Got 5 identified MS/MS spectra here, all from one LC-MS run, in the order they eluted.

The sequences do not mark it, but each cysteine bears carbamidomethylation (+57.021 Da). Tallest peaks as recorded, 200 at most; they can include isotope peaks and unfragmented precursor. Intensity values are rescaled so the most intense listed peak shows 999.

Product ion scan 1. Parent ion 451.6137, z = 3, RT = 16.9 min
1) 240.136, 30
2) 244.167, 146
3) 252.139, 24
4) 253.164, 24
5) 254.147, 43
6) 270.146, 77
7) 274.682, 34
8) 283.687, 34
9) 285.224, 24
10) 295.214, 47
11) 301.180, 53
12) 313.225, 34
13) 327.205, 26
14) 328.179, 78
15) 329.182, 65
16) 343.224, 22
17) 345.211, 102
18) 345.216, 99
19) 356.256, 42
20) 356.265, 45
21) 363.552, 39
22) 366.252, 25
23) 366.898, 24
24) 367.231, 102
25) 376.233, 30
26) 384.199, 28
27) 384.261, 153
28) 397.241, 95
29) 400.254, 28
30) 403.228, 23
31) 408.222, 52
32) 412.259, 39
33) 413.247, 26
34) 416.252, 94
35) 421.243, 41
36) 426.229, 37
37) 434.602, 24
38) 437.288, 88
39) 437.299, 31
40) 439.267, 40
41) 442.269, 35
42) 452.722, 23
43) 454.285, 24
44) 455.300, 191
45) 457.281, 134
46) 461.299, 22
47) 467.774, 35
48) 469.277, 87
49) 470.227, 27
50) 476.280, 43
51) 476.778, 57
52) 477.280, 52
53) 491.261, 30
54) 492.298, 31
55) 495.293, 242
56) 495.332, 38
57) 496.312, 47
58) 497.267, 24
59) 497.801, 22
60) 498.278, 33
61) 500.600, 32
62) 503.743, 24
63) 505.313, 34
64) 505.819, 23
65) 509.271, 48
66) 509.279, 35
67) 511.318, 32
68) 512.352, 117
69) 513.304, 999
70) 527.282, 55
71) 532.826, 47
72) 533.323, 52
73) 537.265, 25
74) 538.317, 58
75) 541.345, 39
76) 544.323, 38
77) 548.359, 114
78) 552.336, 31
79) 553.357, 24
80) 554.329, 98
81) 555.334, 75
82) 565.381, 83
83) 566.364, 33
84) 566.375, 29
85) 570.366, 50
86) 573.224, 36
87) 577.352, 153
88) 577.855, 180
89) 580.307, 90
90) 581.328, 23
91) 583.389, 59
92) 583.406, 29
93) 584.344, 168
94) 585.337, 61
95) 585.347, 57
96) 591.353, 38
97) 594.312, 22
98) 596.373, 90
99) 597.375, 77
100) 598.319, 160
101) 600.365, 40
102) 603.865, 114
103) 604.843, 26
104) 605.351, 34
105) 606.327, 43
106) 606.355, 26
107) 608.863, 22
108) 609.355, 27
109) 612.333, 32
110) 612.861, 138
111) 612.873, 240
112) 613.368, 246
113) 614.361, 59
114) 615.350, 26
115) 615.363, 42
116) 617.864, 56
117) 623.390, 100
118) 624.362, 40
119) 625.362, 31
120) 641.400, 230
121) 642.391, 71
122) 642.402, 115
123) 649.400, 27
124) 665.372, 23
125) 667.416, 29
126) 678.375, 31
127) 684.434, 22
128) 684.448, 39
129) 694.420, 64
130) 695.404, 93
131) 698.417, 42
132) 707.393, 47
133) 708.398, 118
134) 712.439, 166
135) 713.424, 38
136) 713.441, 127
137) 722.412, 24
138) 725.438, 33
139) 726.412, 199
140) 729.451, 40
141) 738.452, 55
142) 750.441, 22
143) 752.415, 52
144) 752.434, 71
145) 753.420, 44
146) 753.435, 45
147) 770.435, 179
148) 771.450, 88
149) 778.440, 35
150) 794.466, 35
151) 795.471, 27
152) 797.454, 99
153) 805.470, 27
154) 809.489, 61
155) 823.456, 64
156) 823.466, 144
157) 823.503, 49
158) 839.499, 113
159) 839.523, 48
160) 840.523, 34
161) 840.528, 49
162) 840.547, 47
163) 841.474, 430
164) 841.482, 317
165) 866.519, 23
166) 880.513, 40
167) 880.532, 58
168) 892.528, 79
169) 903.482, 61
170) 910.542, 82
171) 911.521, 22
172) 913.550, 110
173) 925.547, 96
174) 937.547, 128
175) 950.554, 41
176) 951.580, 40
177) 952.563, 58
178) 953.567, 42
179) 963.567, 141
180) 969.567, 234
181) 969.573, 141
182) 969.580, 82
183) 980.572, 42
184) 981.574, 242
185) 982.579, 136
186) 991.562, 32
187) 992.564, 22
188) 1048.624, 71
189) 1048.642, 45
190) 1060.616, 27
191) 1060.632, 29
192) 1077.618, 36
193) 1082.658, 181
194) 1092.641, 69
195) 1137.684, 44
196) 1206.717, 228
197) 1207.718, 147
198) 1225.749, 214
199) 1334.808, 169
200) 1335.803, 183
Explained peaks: 244.167 y(2)+, 345.211 y(3)+, 416.252 y(4)+, 513.304 y(5)+, 641.400 y(6)+, 770.435 y(7)+, 841.482 y(8)+, 421.243 y(8)++, 969.573 y(9)+, 1082.658 y(10)+, 577.352 y(11)++, 612.873 y(12)++, 384.261 b(4)+, 512.352 b(5)+, 583.389 b(6)+, 712.439 b(7)+, 840.528 b(8)+, 1206.717 b(12)+, 603.865 b(12)++, 327.205 y(3)-H2O+, 495.293 y(5)-H2O+, 623.390 y(6)-H2O+, 624.362 y(6)-NH3+, 752.434 y(7)-H2O+, 823.466 y(8)-H2O+, 951.580 y(9)-H2O+, 952.563 y(9)-NH3+, 476.280 y(9)-H2O++, 476.778 y(9)-NH3++, 532.826 y(10)-H2O++, 533.323 y(10)-NH3++, 253.164 b(3)-H2O+, 254.147 b(3)-NH3+, 366.252 b(4)-H2O+, 367.231 b(4)-NH3+, 495.332 b(5)-NH3+, 565.381 b(6)-H2O+, 566.364 b(6)-NH3+, 283.687 b(6)-NH3++, 694.420 b(7)-H2O+, 695.404 b(7)-NH3+, 823.503 b(8)-NH3+, 412.259 b(8)-NH3++, 1092.641 b(11)-NH3+, 356.265 a(4)+, 270.146 int PAT, 313.225 int ALK, 329.182 int KAE, 442.269 int LKAE, 457.281 int KAEK, 477.280 y(9)-NH3++ isotope, 577.855 y(11)++ isotope, 625.362 y(6)-NH3+ isotope, 642.402 y(6)+ isotope, 713.441 b(7)+ isotope, 753.435 y(7)-H2O+ isotope, 953.567 y(9)-NH3+ isotope, 1207.718 b(12)+ isotope
Proposed peptide: KAALKAEKPATPK - 99%
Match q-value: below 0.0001 | Measured neutral mass: 1351.819 Da

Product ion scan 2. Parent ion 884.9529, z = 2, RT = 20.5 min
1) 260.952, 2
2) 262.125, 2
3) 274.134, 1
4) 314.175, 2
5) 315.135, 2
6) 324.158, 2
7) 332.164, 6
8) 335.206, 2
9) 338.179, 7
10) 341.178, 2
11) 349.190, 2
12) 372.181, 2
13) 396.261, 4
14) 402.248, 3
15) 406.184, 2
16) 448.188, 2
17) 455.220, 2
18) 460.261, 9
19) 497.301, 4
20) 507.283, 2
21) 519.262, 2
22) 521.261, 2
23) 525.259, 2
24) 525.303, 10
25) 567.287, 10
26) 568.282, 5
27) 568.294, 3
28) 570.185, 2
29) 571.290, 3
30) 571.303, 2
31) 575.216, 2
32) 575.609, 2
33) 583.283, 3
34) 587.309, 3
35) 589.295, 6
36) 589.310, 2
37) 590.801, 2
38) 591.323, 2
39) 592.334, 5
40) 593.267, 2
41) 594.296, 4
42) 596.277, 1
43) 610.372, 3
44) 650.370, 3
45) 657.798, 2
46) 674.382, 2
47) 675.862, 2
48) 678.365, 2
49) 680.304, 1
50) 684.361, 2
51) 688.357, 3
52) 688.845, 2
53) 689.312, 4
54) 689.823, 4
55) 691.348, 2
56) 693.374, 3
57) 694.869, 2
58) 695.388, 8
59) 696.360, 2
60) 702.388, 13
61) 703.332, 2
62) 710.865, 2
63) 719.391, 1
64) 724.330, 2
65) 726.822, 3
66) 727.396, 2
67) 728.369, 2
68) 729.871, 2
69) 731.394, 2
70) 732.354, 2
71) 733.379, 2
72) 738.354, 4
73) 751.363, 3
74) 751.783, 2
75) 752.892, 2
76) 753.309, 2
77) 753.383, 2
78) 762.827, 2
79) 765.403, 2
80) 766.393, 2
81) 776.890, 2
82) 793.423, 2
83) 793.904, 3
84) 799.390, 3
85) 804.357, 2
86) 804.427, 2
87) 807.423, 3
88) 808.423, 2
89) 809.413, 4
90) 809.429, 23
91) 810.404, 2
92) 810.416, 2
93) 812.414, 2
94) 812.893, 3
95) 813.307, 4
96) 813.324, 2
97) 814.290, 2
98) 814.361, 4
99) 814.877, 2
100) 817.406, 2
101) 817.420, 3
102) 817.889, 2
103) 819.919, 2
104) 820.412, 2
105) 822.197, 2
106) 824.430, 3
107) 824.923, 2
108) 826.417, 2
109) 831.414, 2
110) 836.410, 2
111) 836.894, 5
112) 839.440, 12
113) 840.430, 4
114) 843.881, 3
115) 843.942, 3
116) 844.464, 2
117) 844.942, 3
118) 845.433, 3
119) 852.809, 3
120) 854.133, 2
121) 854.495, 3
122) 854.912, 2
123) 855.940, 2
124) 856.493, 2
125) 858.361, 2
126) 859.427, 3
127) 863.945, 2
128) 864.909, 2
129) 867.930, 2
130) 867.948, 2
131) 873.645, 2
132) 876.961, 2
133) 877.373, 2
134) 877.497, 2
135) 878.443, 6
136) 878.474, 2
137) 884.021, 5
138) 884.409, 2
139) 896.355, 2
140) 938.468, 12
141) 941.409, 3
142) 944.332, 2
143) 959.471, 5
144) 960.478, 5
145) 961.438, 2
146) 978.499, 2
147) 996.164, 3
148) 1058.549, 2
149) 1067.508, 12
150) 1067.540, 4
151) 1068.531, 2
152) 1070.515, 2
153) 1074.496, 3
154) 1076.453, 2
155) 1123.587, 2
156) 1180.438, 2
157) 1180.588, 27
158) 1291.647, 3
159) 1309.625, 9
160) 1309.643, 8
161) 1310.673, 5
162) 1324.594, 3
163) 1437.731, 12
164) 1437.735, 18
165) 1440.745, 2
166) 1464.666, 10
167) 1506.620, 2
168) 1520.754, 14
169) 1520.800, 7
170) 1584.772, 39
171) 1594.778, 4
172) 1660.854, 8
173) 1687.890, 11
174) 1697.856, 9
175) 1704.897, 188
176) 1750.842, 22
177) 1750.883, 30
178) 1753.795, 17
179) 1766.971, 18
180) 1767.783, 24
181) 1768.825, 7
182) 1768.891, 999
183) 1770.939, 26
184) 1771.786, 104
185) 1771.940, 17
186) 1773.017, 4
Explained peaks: 338.179 y(2)+, 567.287 y(4)+, 695.388 y(5)+, 809.429 y(6)+, 938.468 y(7)+, 1067.508 y(8)+, 1180.588 y(9)+, 590.801 y(9)++, 1309.643 y(10)+, 1437.735 y(11)+, 1584.772 y(12)+, 1697.856 y(13)+, 332.164 b(3)+, 460.261 b(4)+, 589.310 b(5)+, 702.388 b(6)+, 1594.778 b(13)+, 678.365 y(5)-NH3+, 525.259 y(8)-H2O++, 1291.647 y(10)-H2O+, 710.865 y(11)-NH3++, 840.430 y(13)-H2O++, 396.261 b(4)-CH4SO+, 525.303 b(5)-CH4SO+, 571.290 b(5)-H2O+, 1768.891 precursor+, 568.294 y(4)+ isotope
Proposed peptide: AIM(+15.99)KEIEENKTQYR - 90%
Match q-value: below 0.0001 | Organism: Chryseobacterium nematophagum | Measured neutral mass: 1767.891 Da

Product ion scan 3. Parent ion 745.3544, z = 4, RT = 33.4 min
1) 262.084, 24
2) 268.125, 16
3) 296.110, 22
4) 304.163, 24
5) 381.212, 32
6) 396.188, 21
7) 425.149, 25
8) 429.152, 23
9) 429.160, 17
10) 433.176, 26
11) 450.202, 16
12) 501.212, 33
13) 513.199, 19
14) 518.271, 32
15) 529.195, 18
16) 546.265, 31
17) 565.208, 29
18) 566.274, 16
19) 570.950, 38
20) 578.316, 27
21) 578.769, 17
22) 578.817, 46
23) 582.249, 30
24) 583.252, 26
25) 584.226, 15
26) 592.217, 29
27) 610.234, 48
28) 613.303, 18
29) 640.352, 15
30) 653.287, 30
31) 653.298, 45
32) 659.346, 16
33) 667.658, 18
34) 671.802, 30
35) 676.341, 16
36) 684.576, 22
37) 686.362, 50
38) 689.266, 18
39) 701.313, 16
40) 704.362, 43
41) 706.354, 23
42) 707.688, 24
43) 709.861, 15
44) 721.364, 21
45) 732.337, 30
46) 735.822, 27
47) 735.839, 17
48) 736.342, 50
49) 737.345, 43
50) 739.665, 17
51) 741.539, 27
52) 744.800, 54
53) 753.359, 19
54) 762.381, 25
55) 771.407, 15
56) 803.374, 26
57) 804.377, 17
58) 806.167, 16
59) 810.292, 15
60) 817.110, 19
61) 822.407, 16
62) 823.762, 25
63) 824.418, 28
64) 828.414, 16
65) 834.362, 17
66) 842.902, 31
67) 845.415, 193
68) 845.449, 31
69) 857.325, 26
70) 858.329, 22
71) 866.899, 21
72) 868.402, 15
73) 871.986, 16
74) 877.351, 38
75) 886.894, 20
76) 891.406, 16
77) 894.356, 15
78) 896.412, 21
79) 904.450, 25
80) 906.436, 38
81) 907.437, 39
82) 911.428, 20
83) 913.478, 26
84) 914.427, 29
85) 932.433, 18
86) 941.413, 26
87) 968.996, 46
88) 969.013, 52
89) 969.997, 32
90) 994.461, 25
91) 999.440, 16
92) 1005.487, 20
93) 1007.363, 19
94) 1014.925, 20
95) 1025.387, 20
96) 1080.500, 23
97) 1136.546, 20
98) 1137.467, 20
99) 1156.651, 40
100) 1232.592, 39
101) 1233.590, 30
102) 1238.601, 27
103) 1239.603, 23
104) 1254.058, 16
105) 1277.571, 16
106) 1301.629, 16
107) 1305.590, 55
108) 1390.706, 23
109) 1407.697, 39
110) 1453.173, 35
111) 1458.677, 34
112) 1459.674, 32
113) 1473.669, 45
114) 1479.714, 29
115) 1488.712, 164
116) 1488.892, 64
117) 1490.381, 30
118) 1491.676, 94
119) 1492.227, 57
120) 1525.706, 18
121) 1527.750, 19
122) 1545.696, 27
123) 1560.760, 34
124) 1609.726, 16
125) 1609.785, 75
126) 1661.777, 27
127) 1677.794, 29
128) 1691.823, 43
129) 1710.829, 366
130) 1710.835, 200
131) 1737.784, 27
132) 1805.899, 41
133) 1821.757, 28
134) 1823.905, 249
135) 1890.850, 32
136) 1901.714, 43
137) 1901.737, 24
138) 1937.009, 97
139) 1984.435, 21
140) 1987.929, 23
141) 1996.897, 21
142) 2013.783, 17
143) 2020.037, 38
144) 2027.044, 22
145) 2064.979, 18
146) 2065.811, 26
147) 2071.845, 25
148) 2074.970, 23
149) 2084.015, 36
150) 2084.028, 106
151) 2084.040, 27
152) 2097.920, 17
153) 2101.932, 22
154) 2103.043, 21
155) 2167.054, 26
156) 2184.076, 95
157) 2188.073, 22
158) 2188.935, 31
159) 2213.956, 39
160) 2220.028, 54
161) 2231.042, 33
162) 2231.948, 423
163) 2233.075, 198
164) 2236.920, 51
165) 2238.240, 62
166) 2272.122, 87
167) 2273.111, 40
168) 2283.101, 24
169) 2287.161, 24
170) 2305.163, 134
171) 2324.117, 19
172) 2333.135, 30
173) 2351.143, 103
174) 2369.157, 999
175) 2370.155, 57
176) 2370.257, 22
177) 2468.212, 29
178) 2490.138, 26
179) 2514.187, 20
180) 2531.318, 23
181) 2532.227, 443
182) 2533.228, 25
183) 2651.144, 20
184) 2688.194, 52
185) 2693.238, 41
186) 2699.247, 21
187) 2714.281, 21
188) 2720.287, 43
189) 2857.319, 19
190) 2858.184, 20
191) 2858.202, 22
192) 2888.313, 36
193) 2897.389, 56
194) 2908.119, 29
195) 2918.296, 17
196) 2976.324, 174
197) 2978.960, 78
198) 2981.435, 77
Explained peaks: 381.212 y(3)+, 518.271 y(4)+, 686.362 y(6)+, 578.316 y(10)++, 1407.697 y(12)+, 704.362 y(12)++, 1609.785 y(14)+, 1710.829 y(15)+, 570.950 y(15)+++, 1823.905 y(16)+, 1937.009 y(17)+, 968.996 y(17)++, 2084.028 y(18)+, 2272.122 y(20)+, 1136.546 y(20)++, 2369.157 y(21)+, 2532.227 y(22)+, 610.234 b(5)+, 1390.706 y(12)-NH3+, 753.359 y(13)-NH3++, 1805.899 y(16)-H2O+, 2020.037 y(18)-CH4SO+, 2167.054 y(19)-H2O+, 2305.163 y(21)-CH4SO+, 2351.143 y(21)-H2O+, 2468.212 y(22)-CH4SO+, 2514.187 y(22)-H2O+, 429.160 b(4)-H2O+, 592.217 b(5)-H2O+, 689.266 b(6)-H2O+, 877.351 b(8)-H2O+, 1025.387 b(9)-NH3+, 1137.467 b(10)-H2O+, 262.084 int TC, 425.149 int TCY, 433.176 int PSTM(+15.99), 546.265 int PSTM(+15.99)I, 659.346 int PSTM(+15.99)II, 2273.111 y(20)+ isotope, 2370.155 y(21)+ isotope, 2533.228 y(22)+ isotope
Proposed peptide: ANTCYPSTM(+15.99)IITSDHDDRVVPAHSFK - 99%
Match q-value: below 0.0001 | Measured neutral mass: 2977.388 Da

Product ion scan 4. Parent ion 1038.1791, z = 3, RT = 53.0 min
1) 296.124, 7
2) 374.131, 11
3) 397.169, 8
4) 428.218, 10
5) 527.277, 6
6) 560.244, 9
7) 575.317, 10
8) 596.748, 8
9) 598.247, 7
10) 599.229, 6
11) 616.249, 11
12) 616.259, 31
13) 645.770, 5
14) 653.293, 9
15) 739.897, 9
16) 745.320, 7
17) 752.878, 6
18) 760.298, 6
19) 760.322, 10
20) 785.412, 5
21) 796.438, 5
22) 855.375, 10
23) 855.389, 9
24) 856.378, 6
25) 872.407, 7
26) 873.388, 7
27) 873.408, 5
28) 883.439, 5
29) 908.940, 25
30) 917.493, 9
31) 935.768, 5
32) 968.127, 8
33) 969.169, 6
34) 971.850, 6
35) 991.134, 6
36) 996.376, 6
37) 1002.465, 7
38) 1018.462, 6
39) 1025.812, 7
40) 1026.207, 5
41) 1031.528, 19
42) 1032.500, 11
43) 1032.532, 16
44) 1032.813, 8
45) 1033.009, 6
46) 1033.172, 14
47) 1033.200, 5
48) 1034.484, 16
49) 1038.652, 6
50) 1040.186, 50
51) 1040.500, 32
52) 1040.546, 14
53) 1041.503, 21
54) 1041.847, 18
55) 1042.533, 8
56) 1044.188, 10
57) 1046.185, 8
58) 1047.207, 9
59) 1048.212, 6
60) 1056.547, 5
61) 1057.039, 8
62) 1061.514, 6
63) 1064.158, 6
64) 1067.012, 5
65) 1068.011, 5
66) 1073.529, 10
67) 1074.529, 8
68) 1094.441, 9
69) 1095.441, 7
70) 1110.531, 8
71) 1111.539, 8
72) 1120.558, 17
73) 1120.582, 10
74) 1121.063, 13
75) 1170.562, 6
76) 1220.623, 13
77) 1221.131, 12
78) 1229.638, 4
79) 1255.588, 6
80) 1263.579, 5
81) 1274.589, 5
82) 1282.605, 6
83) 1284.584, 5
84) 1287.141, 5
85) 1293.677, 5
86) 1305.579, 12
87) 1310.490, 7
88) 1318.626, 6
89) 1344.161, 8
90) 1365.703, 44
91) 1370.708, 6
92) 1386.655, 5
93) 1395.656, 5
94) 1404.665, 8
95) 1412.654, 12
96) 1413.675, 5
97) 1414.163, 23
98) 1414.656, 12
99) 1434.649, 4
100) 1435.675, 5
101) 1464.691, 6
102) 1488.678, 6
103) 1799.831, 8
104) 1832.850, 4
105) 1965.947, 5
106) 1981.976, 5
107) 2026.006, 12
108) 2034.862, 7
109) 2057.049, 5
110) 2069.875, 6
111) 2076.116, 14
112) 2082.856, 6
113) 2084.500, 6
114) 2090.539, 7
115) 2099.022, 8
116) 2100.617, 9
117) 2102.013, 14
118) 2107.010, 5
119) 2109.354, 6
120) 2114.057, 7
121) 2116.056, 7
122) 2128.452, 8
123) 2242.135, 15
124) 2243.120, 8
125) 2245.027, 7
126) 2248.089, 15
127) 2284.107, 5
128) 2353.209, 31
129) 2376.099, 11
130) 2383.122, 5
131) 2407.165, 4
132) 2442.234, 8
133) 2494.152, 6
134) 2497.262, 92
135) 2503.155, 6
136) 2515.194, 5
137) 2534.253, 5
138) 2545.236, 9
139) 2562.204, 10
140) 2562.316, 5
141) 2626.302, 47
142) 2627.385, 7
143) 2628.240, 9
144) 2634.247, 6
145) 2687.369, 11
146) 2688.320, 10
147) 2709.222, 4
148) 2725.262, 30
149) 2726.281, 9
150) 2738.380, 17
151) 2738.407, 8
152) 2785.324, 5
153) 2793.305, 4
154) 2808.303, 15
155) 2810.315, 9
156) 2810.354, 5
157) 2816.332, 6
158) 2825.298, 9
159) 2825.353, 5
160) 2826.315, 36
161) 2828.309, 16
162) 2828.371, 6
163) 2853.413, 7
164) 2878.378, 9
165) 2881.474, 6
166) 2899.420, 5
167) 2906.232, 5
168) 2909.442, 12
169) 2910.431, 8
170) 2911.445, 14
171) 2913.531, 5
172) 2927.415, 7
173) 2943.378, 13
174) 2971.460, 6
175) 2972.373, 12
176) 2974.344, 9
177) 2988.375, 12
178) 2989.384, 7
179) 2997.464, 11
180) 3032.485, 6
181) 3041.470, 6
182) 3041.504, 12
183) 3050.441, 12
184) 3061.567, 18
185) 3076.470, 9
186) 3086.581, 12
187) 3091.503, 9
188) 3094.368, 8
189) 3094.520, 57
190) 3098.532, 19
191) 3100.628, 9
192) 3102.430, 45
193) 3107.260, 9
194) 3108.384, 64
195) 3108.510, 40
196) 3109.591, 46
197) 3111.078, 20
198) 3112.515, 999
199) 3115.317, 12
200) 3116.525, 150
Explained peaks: 575.317 y(10)++, 1365.703 y(12)+, 739.897 y(13)++, 796.438 y(14)++, 917.493 y(16)++, 1120.558 y(19)++, 2353.209 y(20)+, 1220.623 y(21)++, 2497.262 y(22)+, 2626.302 y(23)+, 374.131 b(4)+, 616.259 b(6)+, 873.388 b(9)+, 598.247 b(6)-H2O+, 599.229 b(6)-NH3+, 855.389 b(9)-H2O+, 1032.500 precursor-NH3+++, 3112.515 precursor+, 1121.063 y(19)++ isotope, 1221.131 y(21)++ isotope
Proposed peptide: NSGDLEGSLQDYNQLISEKPESLLYSGR - 90%
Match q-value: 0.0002 | Measured neutral mass: 3111.515 Da

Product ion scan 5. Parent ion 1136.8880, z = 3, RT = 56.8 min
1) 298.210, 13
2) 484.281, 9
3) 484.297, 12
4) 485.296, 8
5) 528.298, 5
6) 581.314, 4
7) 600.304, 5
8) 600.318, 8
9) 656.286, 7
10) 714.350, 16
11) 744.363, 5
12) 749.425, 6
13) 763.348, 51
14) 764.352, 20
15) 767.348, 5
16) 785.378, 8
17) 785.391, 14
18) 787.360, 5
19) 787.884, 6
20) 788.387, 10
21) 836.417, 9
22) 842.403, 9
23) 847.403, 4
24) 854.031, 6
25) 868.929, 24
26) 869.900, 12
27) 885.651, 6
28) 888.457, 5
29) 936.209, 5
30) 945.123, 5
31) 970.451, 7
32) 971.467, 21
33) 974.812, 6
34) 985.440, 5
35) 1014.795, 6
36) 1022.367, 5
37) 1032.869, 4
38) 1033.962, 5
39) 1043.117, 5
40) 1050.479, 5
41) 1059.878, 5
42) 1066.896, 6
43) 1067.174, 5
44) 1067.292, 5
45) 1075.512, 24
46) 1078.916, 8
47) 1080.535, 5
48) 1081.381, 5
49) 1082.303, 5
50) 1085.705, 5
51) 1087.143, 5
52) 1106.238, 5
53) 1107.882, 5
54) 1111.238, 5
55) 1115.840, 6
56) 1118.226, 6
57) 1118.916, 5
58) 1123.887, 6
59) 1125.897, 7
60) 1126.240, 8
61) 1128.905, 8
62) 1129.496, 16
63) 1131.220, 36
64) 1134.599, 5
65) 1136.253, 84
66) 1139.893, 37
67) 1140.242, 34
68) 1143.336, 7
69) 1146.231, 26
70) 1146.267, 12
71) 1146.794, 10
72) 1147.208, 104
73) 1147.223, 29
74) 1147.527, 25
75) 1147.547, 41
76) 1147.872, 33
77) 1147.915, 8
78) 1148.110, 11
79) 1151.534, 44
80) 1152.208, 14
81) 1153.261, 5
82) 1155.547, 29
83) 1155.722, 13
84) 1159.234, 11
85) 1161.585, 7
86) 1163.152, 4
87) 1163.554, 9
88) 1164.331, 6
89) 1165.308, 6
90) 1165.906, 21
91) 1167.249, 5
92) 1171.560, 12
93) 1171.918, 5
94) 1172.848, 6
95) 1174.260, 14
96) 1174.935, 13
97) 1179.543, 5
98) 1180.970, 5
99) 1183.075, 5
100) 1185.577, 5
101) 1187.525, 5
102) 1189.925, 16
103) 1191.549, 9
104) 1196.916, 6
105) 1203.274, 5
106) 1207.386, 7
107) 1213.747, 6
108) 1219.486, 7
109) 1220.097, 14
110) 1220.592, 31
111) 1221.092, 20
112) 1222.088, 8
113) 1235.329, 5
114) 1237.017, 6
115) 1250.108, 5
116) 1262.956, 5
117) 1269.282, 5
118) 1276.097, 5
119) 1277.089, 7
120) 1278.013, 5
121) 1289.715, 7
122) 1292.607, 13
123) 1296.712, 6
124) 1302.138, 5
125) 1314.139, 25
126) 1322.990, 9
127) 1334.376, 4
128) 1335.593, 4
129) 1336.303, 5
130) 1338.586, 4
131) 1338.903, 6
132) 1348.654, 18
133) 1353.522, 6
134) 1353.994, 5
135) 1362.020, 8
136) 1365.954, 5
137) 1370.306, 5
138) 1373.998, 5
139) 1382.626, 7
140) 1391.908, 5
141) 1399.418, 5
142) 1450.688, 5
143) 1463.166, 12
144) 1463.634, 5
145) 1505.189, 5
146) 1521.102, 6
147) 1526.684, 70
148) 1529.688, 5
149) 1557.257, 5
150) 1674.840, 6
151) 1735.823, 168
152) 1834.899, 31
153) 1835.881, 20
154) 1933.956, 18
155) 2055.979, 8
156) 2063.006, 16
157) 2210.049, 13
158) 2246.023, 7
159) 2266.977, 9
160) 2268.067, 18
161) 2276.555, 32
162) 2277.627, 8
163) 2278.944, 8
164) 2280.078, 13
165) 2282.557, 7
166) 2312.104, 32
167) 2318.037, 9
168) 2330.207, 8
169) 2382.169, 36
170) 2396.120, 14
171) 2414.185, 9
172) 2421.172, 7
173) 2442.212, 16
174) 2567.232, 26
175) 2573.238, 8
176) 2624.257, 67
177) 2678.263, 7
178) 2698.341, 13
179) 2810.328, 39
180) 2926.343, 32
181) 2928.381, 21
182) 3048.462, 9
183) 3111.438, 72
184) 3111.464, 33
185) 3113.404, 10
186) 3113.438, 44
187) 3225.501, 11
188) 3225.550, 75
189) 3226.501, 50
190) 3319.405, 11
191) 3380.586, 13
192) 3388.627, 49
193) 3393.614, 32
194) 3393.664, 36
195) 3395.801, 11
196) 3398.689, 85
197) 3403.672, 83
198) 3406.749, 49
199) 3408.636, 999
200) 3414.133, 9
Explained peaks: 763.348 y(12)++, 1735.823 y(14)+, 1834.899 y(15)+, 1933.956 y(16)+, 2063.006 y(17)+, 2210.049 y(18)+, 2382.169 y(20)+, 1220.097 y(21)++, 2567.232 y(22)+, 2624.257 y(23)+, 2810.328 y(25)+, 1463.166 y(26)++, 3111.438 y(27)+, 1075.512 y(28)+++, 298.210 b(3)+, 484.297 b(4)+, 714.350 b(6)+, 785.391 b(7)+, 842.403 b(8)+, 970.451 b(9)+, 1147.527 y(19)-NH3++, 1183.075 y(20)-NH3++, 2421.172 y(21)-H2O+, 2678.263 y(24)-NH3+, 581.314 b(5)-H2O+, 1080.535 b(11)-H2O+, 1292.607 b(24)-NH3++, 1131.220 precursor-NH3+++, 3408.636 precursor+, 485.296 b(4)+ isotope, 1220.592 y(21)++ isotope, 1221.092 y(21)++ 2nd isotope
Proposed peptide: AIIWDDAGQGATFEVVPIPDDM(+15.99)KDEVLEYR - 90%
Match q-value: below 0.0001 | Organism: Chryseobacterium nematophagum | Measured neutral mass: 3407.642 Da

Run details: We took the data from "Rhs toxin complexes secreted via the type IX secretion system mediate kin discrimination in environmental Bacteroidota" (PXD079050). The sample is from Chryseobacterium nematophagum. Conditions of this sample: material: culture supernatant (secreted proteins); time: overnight culture; extract: TCA precipitation. For digestion, trypsin was used. The measurements were made on timsTOF HT.